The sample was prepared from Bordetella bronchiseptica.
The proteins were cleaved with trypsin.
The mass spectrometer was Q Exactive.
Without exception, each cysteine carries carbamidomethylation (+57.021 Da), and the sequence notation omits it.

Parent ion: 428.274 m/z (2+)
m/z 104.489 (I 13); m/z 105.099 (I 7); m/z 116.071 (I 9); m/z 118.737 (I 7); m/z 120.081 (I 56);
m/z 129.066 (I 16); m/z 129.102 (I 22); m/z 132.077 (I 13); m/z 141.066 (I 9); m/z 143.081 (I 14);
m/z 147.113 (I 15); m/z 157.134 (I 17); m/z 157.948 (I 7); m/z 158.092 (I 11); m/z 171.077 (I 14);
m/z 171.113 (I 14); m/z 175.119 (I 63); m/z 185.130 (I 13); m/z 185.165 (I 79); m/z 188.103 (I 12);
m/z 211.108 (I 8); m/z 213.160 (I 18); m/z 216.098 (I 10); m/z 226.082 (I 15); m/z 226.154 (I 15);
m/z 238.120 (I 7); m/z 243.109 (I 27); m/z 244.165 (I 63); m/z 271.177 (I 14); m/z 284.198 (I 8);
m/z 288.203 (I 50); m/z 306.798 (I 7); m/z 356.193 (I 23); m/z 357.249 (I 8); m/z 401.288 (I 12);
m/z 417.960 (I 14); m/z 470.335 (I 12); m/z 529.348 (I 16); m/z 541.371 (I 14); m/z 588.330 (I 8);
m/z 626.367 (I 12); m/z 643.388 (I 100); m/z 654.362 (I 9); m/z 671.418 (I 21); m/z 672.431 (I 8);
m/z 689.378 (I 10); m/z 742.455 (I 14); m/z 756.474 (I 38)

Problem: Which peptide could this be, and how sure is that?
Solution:
  VLNQILR [99%]

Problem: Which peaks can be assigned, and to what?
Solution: 643.388 [y(5)] | 185.165 [a(2)] | 175.119 [y(1)] | 288.203 [y(2)] | 756.474 [y(6)] | 243.109 [internal NQ] | 356.193 [internal LNQ] | 213.160 [b(2)] | 529.348 [y(4)] | 271.177 [y(2)-NH3] | 626.367 [y(5)-NH3] | 401.288 [y(3)] | 158.092 [y(1)-NH3]

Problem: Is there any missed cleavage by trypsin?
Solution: There are none.

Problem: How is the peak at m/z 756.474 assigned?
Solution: The annotation at m/z 756.474 is y(6), which stands for the last 6 residues (LNQILR), charge 1+.

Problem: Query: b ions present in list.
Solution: b2.